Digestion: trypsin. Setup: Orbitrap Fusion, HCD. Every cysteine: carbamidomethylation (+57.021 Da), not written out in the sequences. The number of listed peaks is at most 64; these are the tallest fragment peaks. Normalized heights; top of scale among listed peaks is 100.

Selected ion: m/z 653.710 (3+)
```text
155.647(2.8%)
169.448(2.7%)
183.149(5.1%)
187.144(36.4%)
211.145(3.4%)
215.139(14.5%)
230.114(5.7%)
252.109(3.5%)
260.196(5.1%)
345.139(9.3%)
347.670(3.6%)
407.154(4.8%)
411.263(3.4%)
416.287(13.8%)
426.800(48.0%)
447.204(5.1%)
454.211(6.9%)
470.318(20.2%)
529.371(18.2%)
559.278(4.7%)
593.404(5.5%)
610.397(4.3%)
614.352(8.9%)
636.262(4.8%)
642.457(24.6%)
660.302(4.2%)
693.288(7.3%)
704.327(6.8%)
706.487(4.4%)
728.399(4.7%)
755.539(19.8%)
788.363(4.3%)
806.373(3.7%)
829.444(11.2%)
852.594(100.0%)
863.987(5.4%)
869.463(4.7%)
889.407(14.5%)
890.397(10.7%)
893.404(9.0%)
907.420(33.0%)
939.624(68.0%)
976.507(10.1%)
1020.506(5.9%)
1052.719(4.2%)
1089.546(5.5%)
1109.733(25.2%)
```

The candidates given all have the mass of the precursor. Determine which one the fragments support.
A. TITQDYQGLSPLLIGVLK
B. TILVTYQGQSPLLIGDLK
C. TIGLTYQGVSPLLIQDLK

A, sequence TITQDYQGLSPLLIGVLK.

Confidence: near certain, 99%
Labelled peaks:
PL-28 internal: 183.15
a2: 187.14
PL internal: 211.15
b2: 215.14
TQ internal: 230.11
y2: 260.20
TQD internal: 345.14
QDY internal: 407.15
LSPL internal: 411.26
y4: 416.29
y8^2+: 426.80
y9^2+: 470.32
y5: 529.37
b5: 559.28
PLLIGV internal: 593.40
y12-18^2+: 610.40
y6: 642.46
b6-18: 704.33
y7: 755.54
y8: 852.59
y16-18^2+: 863.99
b8-18: 889.41
b8-17: 890.40
b8: 907.42
y9: 939.62
b9: 1020.51
y10: 1052.72
y11: 1109.73